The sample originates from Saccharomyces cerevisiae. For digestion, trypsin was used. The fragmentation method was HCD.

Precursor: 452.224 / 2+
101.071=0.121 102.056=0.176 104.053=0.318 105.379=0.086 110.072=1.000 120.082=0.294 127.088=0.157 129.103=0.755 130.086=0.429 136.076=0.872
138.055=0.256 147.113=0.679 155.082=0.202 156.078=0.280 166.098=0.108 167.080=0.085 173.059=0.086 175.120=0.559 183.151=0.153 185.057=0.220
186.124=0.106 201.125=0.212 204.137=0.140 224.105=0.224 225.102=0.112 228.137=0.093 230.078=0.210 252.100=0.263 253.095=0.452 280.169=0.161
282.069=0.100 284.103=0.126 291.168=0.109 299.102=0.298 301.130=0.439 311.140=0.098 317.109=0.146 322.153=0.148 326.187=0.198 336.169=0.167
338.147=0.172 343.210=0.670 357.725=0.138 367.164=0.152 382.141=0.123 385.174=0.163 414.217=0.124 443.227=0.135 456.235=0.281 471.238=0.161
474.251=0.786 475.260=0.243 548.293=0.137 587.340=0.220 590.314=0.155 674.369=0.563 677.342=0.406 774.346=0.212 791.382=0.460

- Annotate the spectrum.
  175.120 (y1), 343.210 (y3), 474.251 (y4), 587.340 (y5), 674.369 (y6), 230.078 (b2), 317.109 (b3), 326.187 (y3-NH3), 299.102 (b3-H2O), 104.053 (Imm-M)

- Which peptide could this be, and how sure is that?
  DNSLMPAR
Conf.: 0.99

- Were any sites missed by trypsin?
  No, none.